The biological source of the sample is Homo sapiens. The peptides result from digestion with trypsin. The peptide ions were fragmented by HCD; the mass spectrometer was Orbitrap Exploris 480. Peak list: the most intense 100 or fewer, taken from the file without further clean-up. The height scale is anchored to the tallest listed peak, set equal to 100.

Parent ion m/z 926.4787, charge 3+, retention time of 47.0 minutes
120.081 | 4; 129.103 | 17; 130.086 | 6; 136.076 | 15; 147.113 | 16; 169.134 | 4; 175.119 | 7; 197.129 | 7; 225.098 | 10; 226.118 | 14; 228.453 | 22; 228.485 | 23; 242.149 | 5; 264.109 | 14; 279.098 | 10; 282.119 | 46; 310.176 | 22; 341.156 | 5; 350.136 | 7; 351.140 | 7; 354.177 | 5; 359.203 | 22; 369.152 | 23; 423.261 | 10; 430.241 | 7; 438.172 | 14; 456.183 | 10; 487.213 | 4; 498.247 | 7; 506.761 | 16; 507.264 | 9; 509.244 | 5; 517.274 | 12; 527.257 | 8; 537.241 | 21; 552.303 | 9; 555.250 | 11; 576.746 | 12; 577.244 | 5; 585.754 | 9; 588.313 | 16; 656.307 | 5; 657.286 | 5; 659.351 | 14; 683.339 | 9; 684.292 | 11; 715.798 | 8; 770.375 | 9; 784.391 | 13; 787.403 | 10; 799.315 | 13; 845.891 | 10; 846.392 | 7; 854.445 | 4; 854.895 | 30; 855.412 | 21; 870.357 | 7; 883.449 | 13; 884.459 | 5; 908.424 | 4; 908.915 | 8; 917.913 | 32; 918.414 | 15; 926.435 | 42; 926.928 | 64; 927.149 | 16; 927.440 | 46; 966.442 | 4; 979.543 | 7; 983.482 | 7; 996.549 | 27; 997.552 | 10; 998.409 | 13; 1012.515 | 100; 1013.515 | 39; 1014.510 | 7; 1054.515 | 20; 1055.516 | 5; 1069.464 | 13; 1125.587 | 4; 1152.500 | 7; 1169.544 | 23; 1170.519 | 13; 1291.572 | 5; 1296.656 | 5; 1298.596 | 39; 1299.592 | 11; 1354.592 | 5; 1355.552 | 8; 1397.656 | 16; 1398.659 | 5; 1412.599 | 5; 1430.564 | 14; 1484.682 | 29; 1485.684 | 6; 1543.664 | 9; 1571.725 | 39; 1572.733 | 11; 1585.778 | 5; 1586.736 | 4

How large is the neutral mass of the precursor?
Take the m/z, subtract 1.00728, multiply what remains by 3, and you get 2776.414 Da.

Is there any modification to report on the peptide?
None.

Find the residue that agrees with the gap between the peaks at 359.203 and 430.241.
Gap 71.038: alanine (A), residue mass 71.037.

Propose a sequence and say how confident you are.
#1 AALQQKENLPVSSDGNLPQQAASAPSR	0.99

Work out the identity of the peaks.
| m/z | ion |
|---|---|
| 175.119 | y1 |
| 359.203 | y3 |
| 430.241 | y4 |
| 517.274 | y5 |
| 588.313 | y6 |
| 659.351 | y7 |
| 787.403 | y8 |
| 1012.515 | y10 |
| 506.761 | y10++ |
| 1125.587 | y11 |
| 1296.656 | y13 |
| 1585.778 | y16 |
| 883.449 | b8 |
| 996.549 | b9 |
| 770.375 | y8-NH3 |
| 498.247 | y10-NH3++ |
| 784.391 | y16-H2O++ |
| 354.177 | internal PQQ |
| 507.264 | y10++ 13C |
| 884.459 | b8 13C |
| 997.552 | b9 13C |
| 1013.515 | y10 13C |

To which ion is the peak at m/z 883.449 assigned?
The peak at m/z 883.449 is the ion b8, which here means the first 8 residues (AALQQKEN), charge 1+.

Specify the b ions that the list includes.
b8 and b9.